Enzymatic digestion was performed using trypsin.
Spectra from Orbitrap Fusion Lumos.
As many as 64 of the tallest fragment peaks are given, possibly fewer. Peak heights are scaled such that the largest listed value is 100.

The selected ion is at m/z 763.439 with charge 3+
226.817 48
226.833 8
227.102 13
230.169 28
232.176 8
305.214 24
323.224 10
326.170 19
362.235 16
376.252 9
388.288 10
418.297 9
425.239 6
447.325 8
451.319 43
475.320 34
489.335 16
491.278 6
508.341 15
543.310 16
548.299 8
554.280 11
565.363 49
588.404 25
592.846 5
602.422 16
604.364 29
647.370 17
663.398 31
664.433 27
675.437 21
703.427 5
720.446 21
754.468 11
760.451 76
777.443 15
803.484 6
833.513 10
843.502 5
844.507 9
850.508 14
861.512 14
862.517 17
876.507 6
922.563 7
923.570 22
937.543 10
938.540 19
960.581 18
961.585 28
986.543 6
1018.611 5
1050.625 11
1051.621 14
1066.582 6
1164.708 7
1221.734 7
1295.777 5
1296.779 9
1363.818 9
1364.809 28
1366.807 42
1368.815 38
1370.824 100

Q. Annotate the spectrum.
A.
- 760.451: b5
- 451.319: y1
- 663.398: y3
- 305.214: whole tag
- 647.370: b4
- 777.443: y4
- 376.252: b1
- 548.299: b3
- 986.543: b7
- 876.507: y5

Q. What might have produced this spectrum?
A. (+304.21)-AGDVIPEVVEVVNPDK(+304.21), 99%
Likely also present: (+304.21)-GILSWVGGK(+304.21), charge 2, m/z 762.97; its peaks: b2 475.320, y2 508.341, y3 565.363, b3 588.404, y4 664.433, b4 675.437, y5 850.508, b5 861.512, y6 937.543, b6 960.581, y7 1050.625